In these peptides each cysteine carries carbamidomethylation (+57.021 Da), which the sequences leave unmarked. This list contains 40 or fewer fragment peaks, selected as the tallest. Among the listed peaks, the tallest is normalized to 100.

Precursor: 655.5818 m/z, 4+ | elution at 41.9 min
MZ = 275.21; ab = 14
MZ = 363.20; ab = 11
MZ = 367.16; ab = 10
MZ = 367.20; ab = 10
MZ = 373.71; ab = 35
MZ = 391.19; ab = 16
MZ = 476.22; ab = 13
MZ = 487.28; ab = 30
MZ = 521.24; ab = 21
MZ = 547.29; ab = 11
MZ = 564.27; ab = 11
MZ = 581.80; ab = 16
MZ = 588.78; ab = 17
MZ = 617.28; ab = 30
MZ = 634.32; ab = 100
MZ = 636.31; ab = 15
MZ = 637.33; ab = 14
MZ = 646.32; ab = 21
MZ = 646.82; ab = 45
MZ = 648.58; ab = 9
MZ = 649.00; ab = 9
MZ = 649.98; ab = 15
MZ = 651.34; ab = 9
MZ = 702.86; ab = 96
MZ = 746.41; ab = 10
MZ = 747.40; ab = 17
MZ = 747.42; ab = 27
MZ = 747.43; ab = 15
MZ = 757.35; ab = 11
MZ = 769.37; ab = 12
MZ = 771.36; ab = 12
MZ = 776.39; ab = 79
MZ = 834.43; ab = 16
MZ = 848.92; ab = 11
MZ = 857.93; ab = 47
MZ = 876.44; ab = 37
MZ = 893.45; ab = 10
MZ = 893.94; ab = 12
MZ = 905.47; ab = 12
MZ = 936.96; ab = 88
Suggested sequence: DKYNLISAYFIEYDHFIPDKK, probability 99%
PTMs: none; Chemical formula: C125H179N27O35; Bond coverage: 12 of 20; Measured neutral mass: 2618.298 Da
Annotation: y2 = 275.21, y4 = 487.28, y6 = 747.43, y9++ = 581.80, y10++ = 646.32, y11++ = 702.86, y12++ = 776.39, y13++ = 857.93, y14++ = 893.45, b4 = 521.24, b5 = 634.32, b6 = 747.40, b7 = 834.43, b8 = 905.47, y13-H2O++ = 848.92, b5-NH3 = 617.28, internal YNL = 391.19

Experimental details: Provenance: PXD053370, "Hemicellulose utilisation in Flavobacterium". Sample organism: Flavobacterium sp. F52. Sample details: strain: DSM2064 (UW101); material: whole cells; medium: minimal A medium with glucose. Protease used: trypsin. The measurements were made on Orbitrap Fusion.